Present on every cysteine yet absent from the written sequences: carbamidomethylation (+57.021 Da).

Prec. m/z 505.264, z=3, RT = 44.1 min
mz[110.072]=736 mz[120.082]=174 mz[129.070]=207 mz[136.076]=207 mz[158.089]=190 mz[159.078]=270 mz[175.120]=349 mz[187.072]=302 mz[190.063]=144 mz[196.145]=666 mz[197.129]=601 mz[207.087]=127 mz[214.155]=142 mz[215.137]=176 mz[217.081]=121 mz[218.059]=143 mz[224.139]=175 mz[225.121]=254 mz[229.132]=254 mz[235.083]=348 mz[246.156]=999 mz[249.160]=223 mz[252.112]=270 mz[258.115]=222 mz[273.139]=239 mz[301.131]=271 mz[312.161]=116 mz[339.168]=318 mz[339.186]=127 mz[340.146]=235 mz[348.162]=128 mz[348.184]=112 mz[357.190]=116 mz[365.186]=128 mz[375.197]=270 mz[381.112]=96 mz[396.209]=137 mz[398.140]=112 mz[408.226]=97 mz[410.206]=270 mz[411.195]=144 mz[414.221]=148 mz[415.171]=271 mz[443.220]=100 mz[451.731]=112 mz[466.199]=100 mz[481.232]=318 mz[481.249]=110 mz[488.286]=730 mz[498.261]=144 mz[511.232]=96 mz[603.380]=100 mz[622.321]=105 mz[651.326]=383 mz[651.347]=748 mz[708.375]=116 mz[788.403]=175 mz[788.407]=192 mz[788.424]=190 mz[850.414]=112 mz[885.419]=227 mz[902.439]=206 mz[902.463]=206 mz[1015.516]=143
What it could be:
- QLDAAINHYIEAR: almost certain
PTMs: none
Chemical formula: C66H104N20O21
Theoretical neutral mass: 1512.7685 Da
Share of listed intensity explained: 55%
Cleavages seen: 8 of 12
From protein: Intraflagellar transport protein 172 homolog (Ift172, Q6VH22)
Protein positions: 869-881
Organism: Mus musculus
Observed mass: 1512.770 Da
Order taken from the database: Q1-A5
Identified fragments: 246.156 (y2), 651.347 (y5), 110.072 (imm. H), 488.286 (y4), 175.120 (y1), 339.168 (b3-H2O), 187.072 (internal-DA), 301.131 (internal-HY), 415.171 (internal-NHY), 159.078 (internal-DA-CO), 375.197 (y3), 410.206 (b4-H2O), 225.121 (b2-NH3), 229.132 (y2-NH3), 340.146 (b3-NH3), 885.419 (y7-NH3), 136.076 (imm. Y), 902.439 (y7), 158.089 (y1-NH3), 224.139 (b2-H2O), 788.403 (y6), 411.195 (b4-NH3), 1015.516 (y8), 214.155 (a2), 708.375 (b7-H2O), 357.190 (y3-H2O), 451.731 (y7(2+)), 481.249 (b5-H2O), 443.220 (y7-NH3(2+))

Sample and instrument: Sample species: Mus musculus. Testis lysates immunoprecipitated with anti-GFP mAb magnetic beads; SDS elution, TCA precipitation, reduction/alkylation, trypsin digestion; nanoLC C18 90 min gradient on TripleTOF 5600, IDA mode. Sample conditions: material: testis; genotype: PRSS37-EGFP knock-in heterozygous; extract: anti-GFP immunoprecipitation. The proteins were cleaved with trypsin. The instrument was TripleTOF 5600.